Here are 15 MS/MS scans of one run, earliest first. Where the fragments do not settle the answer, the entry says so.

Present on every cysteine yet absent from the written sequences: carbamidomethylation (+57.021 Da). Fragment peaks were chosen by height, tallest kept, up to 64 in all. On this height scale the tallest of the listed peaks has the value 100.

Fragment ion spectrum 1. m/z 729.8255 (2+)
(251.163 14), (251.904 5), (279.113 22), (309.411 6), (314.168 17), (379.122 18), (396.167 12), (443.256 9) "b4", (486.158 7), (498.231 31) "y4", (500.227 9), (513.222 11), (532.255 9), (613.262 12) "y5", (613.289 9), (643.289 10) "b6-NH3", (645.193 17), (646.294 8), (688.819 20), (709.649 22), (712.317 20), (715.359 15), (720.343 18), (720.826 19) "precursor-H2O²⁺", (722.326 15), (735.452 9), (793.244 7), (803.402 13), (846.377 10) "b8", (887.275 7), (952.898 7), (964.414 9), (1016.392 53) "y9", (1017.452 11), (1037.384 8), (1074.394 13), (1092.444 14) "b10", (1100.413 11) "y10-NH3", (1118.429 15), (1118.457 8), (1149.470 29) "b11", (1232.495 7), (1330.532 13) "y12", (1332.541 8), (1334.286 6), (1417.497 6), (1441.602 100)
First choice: KVNTGCN[Deamidated]ADMGYK (fairly high)

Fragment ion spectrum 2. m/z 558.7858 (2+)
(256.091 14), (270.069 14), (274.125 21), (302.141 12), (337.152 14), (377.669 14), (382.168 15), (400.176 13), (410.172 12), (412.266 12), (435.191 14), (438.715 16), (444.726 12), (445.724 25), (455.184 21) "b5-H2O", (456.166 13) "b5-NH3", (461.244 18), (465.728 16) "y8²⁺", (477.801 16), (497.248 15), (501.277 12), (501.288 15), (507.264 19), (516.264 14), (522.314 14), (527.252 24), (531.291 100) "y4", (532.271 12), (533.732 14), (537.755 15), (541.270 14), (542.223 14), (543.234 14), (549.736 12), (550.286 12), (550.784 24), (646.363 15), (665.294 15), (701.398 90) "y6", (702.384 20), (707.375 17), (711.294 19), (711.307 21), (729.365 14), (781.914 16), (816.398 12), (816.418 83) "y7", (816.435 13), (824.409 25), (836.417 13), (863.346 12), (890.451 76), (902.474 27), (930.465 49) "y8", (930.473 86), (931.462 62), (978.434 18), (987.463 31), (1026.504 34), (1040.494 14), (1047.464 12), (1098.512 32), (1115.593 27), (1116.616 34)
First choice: SVNN[Deamidated]GILENR (medium)

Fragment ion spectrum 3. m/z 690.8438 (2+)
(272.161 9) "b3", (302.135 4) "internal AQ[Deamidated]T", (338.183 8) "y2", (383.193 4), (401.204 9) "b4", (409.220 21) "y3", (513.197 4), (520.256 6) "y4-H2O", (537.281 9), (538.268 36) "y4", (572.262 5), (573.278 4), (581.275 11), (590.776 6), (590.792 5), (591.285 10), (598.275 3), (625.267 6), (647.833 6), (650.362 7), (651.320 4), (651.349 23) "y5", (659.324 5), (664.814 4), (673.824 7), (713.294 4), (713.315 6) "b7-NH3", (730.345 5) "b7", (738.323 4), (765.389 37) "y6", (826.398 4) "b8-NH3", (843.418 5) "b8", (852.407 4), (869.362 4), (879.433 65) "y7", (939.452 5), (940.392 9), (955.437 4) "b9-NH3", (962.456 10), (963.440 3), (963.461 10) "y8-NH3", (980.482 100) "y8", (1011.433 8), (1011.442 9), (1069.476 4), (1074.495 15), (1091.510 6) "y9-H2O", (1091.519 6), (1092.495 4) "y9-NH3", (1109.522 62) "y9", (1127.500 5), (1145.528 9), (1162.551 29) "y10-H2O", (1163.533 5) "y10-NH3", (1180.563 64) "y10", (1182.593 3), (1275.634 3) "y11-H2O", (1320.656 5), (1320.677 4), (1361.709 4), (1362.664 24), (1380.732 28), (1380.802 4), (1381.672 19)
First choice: SLAQ[Deamidated]TNNIQ[Deamidated]AYR (high)

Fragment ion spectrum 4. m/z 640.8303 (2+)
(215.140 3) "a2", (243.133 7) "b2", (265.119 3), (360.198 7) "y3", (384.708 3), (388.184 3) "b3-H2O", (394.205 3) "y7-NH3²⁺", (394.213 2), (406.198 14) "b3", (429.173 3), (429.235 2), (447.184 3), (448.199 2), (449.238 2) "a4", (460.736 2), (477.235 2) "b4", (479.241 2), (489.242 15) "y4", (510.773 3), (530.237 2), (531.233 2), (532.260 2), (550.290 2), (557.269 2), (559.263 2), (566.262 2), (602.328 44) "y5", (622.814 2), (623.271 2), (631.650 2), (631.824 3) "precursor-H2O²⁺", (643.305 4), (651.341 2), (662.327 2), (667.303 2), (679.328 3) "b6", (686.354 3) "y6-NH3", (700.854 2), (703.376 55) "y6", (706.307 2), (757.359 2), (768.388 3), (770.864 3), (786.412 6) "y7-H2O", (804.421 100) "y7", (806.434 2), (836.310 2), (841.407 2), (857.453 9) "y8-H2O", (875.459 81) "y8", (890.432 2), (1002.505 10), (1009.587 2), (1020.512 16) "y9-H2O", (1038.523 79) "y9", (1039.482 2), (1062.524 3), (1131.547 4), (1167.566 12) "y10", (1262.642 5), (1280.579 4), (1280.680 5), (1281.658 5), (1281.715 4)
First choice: LEYATTLQ[Deamidated]NAR (high)

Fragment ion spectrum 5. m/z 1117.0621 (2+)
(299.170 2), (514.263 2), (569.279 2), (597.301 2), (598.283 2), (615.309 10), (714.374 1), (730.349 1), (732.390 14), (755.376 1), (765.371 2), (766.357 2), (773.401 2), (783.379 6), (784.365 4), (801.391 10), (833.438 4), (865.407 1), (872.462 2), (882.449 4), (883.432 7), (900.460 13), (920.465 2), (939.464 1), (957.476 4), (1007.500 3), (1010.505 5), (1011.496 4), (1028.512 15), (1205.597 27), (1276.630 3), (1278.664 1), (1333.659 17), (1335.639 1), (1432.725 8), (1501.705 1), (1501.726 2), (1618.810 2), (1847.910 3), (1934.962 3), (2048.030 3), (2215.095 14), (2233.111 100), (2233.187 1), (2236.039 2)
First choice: no peptide assigned

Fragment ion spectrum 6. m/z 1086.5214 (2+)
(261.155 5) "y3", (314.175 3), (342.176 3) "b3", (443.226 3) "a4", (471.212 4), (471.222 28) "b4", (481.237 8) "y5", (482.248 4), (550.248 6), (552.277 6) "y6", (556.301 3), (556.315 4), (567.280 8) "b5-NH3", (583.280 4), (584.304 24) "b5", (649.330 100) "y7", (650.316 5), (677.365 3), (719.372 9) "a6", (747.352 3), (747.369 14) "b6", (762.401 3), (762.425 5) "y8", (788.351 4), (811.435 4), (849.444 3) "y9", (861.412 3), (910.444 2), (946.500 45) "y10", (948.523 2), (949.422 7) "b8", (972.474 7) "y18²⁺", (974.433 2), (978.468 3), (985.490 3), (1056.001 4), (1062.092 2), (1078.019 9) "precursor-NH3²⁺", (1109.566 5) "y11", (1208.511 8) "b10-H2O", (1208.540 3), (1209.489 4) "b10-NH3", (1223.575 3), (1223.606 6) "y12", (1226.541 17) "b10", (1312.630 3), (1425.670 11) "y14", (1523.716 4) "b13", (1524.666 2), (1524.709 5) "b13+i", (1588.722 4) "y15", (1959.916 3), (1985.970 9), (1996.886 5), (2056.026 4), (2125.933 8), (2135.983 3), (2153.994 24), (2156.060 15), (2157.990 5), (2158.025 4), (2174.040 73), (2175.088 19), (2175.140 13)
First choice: NNIEIYN[Deamidated]SNYPSLPAGYGGK (medium)

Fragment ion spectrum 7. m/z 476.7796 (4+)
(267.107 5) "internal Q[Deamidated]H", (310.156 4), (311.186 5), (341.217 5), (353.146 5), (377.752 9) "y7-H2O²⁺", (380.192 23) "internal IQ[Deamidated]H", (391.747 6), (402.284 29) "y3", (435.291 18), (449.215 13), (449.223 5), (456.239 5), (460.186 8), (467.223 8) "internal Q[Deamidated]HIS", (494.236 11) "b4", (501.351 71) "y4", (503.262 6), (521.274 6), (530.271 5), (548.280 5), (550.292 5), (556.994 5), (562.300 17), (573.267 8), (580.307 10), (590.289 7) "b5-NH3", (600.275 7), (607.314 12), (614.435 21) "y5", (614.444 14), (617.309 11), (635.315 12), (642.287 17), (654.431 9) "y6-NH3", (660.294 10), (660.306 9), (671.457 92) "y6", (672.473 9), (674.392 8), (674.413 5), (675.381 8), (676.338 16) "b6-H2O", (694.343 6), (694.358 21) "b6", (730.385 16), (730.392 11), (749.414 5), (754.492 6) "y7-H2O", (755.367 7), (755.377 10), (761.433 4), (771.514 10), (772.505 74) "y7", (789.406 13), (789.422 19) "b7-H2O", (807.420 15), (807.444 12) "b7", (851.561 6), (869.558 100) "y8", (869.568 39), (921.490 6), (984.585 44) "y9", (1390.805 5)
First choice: NIQ[Deamidated]HISIIDPTGIVVKR (low); alternatively N[Deamidated]IQHISIIDPTGIVVKR (low)
The peaks do not settle the modification site.

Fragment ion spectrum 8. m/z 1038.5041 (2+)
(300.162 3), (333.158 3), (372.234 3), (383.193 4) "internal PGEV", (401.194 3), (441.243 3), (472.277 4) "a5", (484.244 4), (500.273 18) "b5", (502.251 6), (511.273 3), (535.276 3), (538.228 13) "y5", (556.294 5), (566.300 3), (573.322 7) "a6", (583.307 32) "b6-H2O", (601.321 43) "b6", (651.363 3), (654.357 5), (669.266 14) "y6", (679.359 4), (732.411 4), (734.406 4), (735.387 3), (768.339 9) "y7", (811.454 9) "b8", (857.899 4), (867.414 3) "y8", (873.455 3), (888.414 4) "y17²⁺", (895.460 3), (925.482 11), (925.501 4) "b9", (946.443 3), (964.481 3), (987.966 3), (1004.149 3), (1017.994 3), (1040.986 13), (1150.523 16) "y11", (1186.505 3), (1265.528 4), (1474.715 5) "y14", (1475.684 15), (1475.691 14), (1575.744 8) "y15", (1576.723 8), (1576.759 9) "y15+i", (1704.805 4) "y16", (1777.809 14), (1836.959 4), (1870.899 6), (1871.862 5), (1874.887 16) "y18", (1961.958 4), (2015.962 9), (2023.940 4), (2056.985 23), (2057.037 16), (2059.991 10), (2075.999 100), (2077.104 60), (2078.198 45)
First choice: TVVAETPINPGEVVMCGSSK at M+1 (medium); alternatively TVVAETPIN[Deamidated]PGEVVMCGSSK (very low)
Either deamidation, or the instrument picked a heavier isotope.

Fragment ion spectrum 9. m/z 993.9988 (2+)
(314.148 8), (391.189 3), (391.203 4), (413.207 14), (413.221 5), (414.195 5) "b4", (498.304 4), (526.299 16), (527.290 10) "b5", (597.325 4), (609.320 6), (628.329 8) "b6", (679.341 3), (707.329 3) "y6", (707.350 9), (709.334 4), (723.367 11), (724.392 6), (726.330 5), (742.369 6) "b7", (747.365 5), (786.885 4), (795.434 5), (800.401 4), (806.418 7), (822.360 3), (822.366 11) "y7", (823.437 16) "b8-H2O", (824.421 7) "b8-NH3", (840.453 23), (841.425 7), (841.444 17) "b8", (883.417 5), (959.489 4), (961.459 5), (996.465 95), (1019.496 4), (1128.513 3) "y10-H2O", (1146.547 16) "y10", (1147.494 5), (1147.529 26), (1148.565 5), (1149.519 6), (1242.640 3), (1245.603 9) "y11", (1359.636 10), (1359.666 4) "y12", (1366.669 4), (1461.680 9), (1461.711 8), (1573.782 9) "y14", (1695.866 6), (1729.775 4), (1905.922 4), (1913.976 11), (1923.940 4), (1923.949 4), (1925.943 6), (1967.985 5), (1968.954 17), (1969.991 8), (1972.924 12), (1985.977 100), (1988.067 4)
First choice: ANQ[Deamidated]VITNVPNIDMNSDLK (very low); alternatively AN[Deamidated]QVITNVPNIDMNSDLK (very low); alternatively ANQVITN[Deamidated]VPNIDMNSDLK (very low)
The peaks do not settle the modification site.

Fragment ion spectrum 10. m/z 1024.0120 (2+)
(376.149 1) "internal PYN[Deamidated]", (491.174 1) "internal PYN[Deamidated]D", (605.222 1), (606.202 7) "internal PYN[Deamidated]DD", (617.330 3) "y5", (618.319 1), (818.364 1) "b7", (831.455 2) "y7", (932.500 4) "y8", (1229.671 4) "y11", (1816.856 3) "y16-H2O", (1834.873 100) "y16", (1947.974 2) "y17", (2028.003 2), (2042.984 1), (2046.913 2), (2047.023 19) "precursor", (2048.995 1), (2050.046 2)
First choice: VIPYN[Deamidated]DDPSITTIQDINK (fairly high)

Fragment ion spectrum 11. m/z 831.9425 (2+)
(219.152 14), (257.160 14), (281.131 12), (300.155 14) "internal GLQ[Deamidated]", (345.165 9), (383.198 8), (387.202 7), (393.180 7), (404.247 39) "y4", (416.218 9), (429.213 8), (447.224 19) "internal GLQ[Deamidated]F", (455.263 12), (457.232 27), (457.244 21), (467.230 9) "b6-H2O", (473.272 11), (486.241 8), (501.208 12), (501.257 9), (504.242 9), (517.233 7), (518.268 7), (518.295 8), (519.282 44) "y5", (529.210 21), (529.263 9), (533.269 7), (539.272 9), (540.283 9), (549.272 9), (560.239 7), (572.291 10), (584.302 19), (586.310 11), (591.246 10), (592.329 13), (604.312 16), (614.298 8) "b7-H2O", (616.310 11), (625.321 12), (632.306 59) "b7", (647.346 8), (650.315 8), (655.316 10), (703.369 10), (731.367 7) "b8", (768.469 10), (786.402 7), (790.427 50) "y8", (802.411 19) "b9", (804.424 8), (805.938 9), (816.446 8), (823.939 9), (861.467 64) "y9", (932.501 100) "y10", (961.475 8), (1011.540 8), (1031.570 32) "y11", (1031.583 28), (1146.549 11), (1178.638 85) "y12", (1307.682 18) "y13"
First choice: GGAGLQ[Deamidated]FVAASIAN[Deamidated]SGLK (fairly high)

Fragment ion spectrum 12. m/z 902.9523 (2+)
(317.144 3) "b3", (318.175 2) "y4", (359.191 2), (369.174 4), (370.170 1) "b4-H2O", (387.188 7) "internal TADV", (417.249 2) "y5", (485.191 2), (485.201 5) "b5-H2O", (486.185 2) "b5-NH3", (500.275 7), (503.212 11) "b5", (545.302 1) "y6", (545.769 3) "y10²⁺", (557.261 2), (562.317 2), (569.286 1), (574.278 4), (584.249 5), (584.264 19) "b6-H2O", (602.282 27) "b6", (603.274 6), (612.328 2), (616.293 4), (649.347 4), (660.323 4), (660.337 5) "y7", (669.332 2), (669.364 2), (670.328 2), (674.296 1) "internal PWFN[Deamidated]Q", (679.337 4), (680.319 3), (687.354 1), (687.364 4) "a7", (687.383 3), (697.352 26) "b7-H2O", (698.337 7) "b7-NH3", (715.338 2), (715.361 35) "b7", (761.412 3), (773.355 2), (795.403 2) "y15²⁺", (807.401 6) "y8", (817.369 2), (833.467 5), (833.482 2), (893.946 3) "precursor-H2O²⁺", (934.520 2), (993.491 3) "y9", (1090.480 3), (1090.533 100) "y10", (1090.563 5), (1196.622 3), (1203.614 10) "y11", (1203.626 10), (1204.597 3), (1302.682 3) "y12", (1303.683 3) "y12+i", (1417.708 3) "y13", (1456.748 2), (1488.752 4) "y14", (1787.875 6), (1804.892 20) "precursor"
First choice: SQTADVIPWFN[Deamidated]QVGGGK (fairly high); alternatively SQTADVIPWFNQ[Deamidated]VGGGK (very low)
The peaks do not settle the modification site.

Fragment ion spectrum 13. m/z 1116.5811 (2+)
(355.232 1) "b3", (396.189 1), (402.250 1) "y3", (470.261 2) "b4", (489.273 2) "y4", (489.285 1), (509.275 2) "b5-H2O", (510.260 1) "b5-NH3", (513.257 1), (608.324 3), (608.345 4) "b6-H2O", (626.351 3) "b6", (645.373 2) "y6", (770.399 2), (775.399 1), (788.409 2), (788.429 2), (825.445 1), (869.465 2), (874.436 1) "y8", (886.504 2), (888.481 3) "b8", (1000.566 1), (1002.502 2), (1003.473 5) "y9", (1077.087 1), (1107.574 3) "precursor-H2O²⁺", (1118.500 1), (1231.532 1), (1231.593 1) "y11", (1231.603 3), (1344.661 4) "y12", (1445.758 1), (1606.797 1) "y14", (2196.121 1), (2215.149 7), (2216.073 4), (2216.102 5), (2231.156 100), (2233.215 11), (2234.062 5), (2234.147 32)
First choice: QLIN[Deamidated]GVYVIDIEDNGVSVQR (fairly high); alternatively Q[Deamidated]LINGVYVIDIEDNGVSVQR (very low)
The peaks do not settle the modification site.

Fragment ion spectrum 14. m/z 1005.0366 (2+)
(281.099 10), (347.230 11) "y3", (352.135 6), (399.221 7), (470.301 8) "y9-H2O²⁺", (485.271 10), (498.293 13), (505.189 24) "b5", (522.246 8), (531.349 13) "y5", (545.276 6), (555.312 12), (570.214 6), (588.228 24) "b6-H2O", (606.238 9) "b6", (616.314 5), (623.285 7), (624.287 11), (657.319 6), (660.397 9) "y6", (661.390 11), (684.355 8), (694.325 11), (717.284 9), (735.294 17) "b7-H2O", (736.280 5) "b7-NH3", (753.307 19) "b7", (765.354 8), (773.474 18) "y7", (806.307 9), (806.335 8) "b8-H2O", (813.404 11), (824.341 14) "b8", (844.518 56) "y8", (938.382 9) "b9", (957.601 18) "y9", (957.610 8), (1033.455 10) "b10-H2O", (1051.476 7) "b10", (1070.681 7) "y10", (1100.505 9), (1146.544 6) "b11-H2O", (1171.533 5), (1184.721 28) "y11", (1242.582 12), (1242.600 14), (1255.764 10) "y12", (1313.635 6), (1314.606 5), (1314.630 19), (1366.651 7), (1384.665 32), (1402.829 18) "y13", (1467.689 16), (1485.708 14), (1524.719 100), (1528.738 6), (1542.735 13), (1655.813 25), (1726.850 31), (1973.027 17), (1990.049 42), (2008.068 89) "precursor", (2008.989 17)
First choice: SDSNTTFANLIALQ[Deamidated]ALTVK at M+1 (fairly high)

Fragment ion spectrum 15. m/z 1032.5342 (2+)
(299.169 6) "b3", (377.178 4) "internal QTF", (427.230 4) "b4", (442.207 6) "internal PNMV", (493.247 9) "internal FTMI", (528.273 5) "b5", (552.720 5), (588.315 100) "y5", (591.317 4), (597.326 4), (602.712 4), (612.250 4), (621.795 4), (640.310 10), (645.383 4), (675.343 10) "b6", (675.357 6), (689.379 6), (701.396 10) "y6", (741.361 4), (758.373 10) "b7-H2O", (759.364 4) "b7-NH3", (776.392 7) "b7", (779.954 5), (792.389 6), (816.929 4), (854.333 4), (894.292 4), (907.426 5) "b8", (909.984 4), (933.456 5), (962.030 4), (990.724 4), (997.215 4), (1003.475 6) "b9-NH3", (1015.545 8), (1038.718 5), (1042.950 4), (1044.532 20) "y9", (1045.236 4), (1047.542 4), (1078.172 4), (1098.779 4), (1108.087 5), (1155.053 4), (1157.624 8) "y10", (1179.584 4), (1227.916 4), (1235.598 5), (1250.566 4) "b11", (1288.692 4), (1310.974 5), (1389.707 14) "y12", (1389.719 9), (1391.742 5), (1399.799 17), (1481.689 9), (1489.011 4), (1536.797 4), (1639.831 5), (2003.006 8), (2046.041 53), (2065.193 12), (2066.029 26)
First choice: QGLQTFTMIN[Deamidated]DLIPNMVK (fairly high)

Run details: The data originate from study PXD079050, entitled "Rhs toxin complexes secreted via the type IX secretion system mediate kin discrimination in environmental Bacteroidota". Sample species: Chryseobacterium nematophagum. Overnight culture supernatants were filtered and proteins precipitated with TCA, then digested with trypsin by FASP. Peptides were run by nanoLC on a C18 Aurora column coupled to a timsTOF HT in DDA-PASEF mode. The sample: material: culture supernatant (secreted proteins); genotype: wild type; time: overnight culture; extract: TCA precipitation. Protease used: trypsin. MS instrument: timsTOF HT.